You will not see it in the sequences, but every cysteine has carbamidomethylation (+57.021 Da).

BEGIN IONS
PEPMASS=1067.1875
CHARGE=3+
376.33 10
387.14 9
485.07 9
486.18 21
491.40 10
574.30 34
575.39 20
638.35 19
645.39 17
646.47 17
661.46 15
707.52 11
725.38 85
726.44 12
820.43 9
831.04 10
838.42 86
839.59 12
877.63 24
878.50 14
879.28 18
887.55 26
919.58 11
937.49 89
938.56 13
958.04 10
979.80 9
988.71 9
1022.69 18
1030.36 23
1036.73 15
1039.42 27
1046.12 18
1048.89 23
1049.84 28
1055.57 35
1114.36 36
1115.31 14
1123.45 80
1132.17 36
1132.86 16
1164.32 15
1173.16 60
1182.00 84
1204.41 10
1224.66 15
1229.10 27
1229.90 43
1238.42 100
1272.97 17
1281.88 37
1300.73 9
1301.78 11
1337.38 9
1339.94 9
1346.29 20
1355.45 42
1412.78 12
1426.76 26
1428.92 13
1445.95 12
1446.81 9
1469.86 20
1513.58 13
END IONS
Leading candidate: QLYEEEIRE[+14.0157]LQSQISDTSVVLSM[+15.9949]DNSR (outside chance, 30%) / QLYEEE[+14.0157]IRELQSQISDTSVVLSM[+15.9949]DNSR (outside chance, 30%) / QLYEEEIR[+14.0157]ELQSQISDTSVVLSM[+15.9949]DNSR (outside chance, 10%) / QLYE[+14.0157]EEIRELQSQISDTSVVLSM[+15.9949]DNSR (outside chance, 5%) / something else (outside chance, 25%)
Measured neutral mass: 3198.541 Da
Ion assignments (best match): y3 376.33; y4 491.40; y5 638.35; b5-H2O 645.39; y6 725.38; y6+i 726.44; y7-H2O 820.43; b13(2+) 831.04; y7 838.42; y7+i 839.59; b14(2+) or b7-H2O 887.55; y8 937.49; y8+i 938.56; b16(2+) 988.71; y9 1036.73; b17(2+) 1039.42; y10 1123.45; b19(2+) 1132.17; b20(2+) 1182.00; y11 1224.66; b21(2+) 1238.42; b22(2+) 1281.88; b10-NH3 1300.73; b23-H2O(2+) 1346.29; b23(2+) 1355.45; b24(2+) 1412.78; y13 1426.76; b11 1445.95; b11+i 1446.81; b25(2+) 1469.86; b26(2+) 1513.58

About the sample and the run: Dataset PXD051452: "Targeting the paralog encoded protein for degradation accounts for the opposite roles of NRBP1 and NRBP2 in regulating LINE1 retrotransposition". Sample source (organism): Homo sapiens. Sample details: strain: MCF-7; material: cells; extract: immunoprecipitate, in-gel trypsin digest. For digestion, trypsin was used. Fragments were measured at unit resolution, so match them within 0.5 m/z.